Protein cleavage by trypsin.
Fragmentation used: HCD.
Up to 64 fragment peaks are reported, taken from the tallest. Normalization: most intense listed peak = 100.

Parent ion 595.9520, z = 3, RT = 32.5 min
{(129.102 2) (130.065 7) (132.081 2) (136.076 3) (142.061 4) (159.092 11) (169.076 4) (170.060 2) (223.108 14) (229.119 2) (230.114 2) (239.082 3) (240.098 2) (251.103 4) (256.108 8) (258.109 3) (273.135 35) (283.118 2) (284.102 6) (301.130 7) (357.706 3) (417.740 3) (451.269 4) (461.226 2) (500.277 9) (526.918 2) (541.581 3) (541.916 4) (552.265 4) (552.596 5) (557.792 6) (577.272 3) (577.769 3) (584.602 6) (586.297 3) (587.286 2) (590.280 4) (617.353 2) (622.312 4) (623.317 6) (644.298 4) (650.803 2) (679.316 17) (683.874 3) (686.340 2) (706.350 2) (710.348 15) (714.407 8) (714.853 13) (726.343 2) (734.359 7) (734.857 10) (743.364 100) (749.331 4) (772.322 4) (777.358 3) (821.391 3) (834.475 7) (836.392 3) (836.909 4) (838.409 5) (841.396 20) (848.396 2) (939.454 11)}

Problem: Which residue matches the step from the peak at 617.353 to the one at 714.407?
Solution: Spacing 97.054 -> proline (P), residue mass 97.053.

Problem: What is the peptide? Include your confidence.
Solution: NWGGQEDREPAGRWK
Est. probability: 0.99

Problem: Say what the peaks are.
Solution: {"y5": 617.35, "y6": 714.41, "y6^2": 357.71, "y8^2": 500.28, "y9^2": 557.79, "y10^2": 622.31, "y11^2": 686.34, "y12^2": 714.85, "y13^2": 743.36, "b2": 301.13, "y1-18": 129.10, "y13-18^2": 734.36, "y13-17^2": 734.86, "b2-18": 283.12, "b2-17": 284.10, "a2": 273.14, "prec-17^3": 590.28, "QE-28 internal": 230.11, "QE-18 internal": 240.10, "QE internal": 258.11, "Imm-W": 159.09}